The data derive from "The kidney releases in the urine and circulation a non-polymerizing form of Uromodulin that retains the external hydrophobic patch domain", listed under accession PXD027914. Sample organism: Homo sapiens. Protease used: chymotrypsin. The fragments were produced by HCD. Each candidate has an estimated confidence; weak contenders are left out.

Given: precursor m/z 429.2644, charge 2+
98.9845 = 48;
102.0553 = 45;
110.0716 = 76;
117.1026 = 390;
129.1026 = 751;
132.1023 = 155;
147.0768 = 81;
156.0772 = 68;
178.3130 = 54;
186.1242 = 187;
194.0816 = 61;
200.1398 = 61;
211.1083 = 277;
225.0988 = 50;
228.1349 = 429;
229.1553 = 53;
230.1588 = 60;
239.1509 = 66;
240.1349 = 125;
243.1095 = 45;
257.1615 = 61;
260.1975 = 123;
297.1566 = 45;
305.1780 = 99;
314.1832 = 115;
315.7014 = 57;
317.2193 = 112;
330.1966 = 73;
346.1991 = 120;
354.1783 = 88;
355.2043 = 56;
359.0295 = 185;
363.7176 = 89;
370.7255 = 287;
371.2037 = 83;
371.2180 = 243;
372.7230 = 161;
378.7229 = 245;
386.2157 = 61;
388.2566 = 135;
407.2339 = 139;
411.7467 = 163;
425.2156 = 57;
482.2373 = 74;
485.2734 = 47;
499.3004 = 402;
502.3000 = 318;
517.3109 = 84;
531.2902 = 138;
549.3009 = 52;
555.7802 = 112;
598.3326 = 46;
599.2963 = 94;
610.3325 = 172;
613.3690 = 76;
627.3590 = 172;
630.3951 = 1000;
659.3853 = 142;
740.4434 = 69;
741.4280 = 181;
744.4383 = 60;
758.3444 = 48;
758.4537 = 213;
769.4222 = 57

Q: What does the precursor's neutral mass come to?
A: 856.514 Da [(m/z − 1.00728) × 2].

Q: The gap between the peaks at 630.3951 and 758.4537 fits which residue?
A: Here the gap is 128.0586, a match for glutamine (Q) with its residue mass of 128.0586.

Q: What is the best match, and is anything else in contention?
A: VQKNAGKL
ID confidence: 99%

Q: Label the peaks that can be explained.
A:
132.10,y(1)
200.14,a(2)
211.11,b(2)-NH3
228.13,b(2)
243.11,NAG internal
257.16,AGK internal
260.20,y(2)
314.18,KNA internal
315.70,y(6)++
317.22,y(3)
355.20,b(7)-NH3++
363.72,b(7)++
371.20,QKN internal
371.22,y(7)-NH3++
388.26,y(4)
485.27,y(5)-NH3
502.30,y(5)
598.33,b(6)
613.37,y(6)-NH3
630.40,y(6)
741.43,y(7)-NH3
758.45,y(7)

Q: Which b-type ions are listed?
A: b2, b6 and b7.

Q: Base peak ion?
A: The ion at m/z 630.3951 is y(6), corresponding to the last 6 residues (KNAGKL), charge 1+.

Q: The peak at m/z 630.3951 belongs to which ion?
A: m/z 630.3951 is due to y(6), that is, the last 6 residues (KNAGKL), charge 1+.